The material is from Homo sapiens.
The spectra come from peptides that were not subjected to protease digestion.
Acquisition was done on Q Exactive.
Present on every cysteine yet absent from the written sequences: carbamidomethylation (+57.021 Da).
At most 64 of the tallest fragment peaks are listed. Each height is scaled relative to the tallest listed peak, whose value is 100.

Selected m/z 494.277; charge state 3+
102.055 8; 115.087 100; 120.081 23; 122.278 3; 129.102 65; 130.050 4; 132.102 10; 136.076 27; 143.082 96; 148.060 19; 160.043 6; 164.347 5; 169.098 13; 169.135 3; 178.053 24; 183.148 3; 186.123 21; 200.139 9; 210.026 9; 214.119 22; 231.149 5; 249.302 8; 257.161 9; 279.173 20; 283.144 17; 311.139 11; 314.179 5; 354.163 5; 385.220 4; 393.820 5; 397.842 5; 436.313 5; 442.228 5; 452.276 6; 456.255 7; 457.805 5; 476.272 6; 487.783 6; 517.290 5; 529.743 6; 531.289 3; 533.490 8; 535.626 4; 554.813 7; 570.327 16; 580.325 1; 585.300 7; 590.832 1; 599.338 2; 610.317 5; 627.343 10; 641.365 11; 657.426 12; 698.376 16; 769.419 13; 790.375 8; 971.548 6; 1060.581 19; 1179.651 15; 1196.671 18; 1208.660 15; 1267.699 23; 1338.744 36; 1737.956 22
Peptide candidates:
#1 AAAAGKQELAKYFL	99%
Chemical formula: C69H109N17O19; Intensity explained: 57%; Bonds covered: 8 of 13; From protein: Somatostatin (SST, P61278); Protein positions: 40-53; Precursor neutral mass: 1479.809 Da; Residues the ladder does not order: G5-L9
Assignments: 132.102 y1 | 279.173 y2 | 442.228 y3 | 570.327 y4 | 641.365 y5 | 1196.671 y10 | 1267.699 y11 | 1338.744 y12 | 143.082 b2 | 214.119 b3 | 456.255 b10(2+) | 1179.651 y10-NH3 | 580.325 b7-H2O | 115.087 a2 | 186.123 a3 | 200.139 internal-AK | 257.161 internal-KQ | 283.144 internal-YF-CO | 311.139 internal-YF | 385.220 internal-AGKQ | 102.055 Imm-E | 120.081 Imm-F | 136.076 Imm-Y